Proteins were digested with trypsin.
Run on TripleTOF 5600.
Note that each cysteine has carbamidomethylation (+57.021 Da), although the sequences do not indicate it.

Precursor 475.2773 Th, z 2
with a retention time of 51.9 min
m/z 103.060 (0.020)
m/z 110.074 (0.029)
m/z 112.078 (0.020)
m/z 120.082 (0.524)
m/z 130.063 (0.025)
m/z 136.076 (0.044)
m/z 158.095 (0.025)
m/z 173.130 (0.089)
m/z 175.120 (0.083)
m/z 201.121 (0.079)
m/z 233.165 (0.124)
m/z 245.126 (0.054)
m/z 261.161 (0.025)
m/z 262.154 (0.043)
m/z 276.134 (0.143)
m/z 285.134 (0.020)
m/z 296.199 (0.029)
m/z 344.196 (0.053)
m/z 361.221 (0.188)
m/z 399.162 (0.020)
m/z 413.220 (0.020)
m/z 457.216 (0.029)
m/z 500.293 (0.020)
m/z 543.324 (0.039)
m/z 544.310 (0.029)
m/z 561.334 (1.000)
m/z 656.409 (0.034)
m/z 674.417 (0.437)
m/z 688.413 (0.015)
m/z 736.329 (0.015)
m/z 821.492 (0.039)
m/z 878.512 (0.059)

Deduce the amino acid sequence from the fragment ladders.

From precursor m/z 475.2773 and charge 2+, the neutral mass comes to 948.540 Da.

The y series goes from the C-terminus, and its starting value is water plus a proton (19.018):
y1 175.120: +156.102 = R
y2 262.154: +87.034 = S
y3 361.221: +99.067 = V
y5 561.334: +200.113 = a gap consistent with L/I + S, or T + V
y6 674.417: +113.083 = L/I
y7 821.492: +147.075 = F
y8 878.512: +57.020 = G
Gap between the last y ion and the whole peptide (MH+): 71.04 = A

In the b series, reading runs from the N-terminus and begins at a proton (1.007):
b(n) 276.134: +275.127 = a gap consistent with F + Q, or K + M(+15.99)
b(n) 688.413: +412.279 = an unresolved gap
What remains between the final b ion and the whole peptide (MH+, less water)? 243.12 = a gap consistent with D + K, or R + S

Putting the steps together: AGFL<200.113>VSR. This is not a full sequence. L is written for L/I.

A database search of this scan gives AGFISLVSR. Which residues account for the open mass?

The gap of 200.113 is SL, calculated 200.116.
Peptide mass: 948.539 Da (calculated).

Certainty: very high, 99%
Ion assignments: 120.082: Imm-F | 158.095: y1-NH3 | 175.120: y1 | 233.165: int. FI-CO | 245.126: y2-NH3 | 261.161: int. FI | 262.154: y2 | 276.134: b3 | 344.196: y3-NH3 | 361.221: y3 | 543.324: y5-H2O | 544.310: y5-NH3 | 561.334: y5 | 656.409: y6-H2O | 674.417: y6 | 688.413: b7 | 821.492: y7 | 878.512: y8